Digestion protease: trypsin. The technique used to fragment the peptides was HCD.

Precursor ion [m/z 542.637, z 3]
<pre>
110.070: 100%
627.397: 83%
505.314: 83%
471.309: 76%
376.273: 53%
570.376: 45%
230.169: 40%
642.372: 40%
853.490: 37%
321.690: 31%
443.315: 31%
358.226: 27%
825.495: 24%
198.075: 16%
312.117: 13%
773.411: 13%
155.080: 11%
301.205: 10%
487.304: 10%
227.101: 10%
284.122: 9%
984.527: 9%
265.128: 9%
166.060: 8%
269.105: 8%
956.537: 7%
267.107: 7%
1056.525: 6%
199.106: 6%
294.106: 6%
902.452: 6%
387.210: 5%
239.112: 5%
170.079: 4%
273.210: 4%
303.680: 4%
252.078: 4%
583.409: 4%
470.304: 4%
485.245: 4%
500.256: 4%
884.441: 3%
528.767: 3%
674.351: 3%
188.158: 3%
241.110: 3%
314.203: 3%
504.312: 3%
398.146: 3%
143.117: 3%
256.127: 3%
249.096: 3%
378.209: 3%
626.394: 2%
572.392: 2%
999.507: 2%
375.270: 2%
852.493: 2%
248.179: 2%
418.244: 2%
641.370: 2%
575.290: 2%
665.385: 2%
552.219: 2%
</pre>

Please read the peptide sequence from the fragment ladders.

For precursor m/z 542.637 and charge 3+: neutral mass 1624.889 Da.

y-ion series, C-terminus onward, starting at 19.018 (water plus a proton):
y1 376.273: +357.255 = K(+229.16)
y2 505.314: +129.041 = E
y3 642.372: +137.058 = H
y4 773.411: +131.039 = M
y5 902.452: +129.041 = E
y6 999.507: +97.055 = P
y7 1056.525: +57.018 = G
Remaining mass between the last y ion and MH+: 569.37 = a gap, not read here

b series, read from the N-terminus, starting from a proton (1.007):
b1 301.205: +300.198 = A with the terminal +229.16
b2 358.226: +57.021 = G
b3 471.309: +113.083 = L/I
b4 570.376: +99.067 = V
b5 627.397: +57.021 = G
b7 853.490: +226.093 = tentatively E + P, order unknown
b8 984.527: +131.037 = M
From the final b ion to the whole peptide (MH+ minus water): 623.36 = a gap, not read here

The matching sequence is [TMT6plex]-AGLVGPEMHEK[TMT6plex], which has a calculated mass of 1624.901 Da. The mass differences alone cannot distinguish L from I.

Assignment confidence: confident
Marked peaks: immonium H = 110.07; GP internal = 155.08; PE-CO internal = 199.11; PE internal = 227.10; intact tag = 230.17; HE-CO internal = 239.11; MH-CO internal = 241.11; HE-H2O internal = 249.10; HE internal = 267.11; MH internal = 269.11; a1 = 273.21; GPE internal = 284.12; b1 = 301.21; y3++ = 321.69; b2 = 358.23; y1 = 376.27; y4++ = 387.21; EMH internal = 398.15; a3 = 443.32; b3 = 471.31; y2-H2O = 487.30; y6++ = 500.26; y2 = 505.31; y7++ = 528.77; b4 = 570.38; b5 = 627.40; y3 = 642.37; y4 = 773.41; a7 = 825.50; b7 = 853.49; y5-H2O = 884.44; y5 = 902.45; a8 = 956.54; b8 = 984.53; y6 = 999.51; y7 = 1056.53